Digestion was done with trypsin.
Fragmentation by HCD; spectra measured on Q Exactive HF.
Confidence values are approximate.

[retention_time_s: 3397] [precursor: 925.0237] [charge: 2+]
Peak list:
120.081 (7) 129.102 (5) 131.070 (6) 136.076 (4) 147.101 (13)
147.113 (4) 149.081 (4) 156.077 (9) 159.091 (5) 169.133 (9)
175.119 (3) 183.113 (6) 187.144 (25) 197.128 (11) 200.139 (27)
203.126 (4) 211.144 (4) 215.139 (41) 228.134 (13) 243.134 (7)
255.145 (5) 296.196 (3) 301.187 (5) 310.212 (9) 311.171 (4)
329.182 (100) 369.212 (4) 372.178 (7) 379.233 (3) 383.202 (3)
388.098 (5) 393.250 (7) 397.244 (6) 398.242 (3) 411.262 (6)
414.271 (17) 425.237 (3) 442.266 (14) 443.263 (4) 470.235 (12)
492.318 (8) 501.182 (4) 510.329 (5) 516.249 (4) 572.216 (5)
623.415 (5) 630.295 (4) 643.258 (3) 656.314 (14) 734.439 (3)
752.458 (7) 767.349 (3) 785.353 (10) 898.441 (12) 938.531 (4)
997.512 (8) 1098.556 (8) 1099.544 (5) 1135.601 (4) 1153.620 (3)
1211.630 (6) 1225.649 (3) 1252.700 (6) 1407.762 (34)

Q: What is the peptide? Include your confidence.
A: TLNIPVLTVIEWSQVH
Conf.: high, 90%

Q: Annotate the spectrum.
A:
b3	329.182
b2	215.139
y12	1407.762
internal-LN-CO	200.139
a2	187.144
a4	414.271
y5	656.314
b4	442.266
internal-LN	228.134
y7	898.441
y4	470.235
b2-H2O	197.128
y6	785.353
y1	156.077
internal-IPV	310.212
y9	1098.556
y8	997.512
internal-IE	243.134
internal-PVLT	411.262
y10	1211.630
internal-PVLTVI	623.415
internal-PVLTV	510.329
imm(W)	159.091
y2	255.145
a3	301.187
b3-H2O	311.171
internal-IP	211.144
internal-IEWS	516.249
b7-NH3	734.439
b4-NH3	425.237
y3	383.202
y6-H2O	767.349

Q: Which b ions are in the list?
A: b2, b3 and b4.

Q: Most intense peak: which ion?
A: It is b3 at m/z 329.182: the first 3 residues (TLN), charge 1+.

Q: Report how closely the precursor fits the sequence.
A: The mass error is +9.9 ppm, as the calculated m/z is 925.0145.

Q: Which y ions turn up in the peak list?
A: y1, y2, y3, y4, y5, y6, y7, y8, y9, y10 and y12.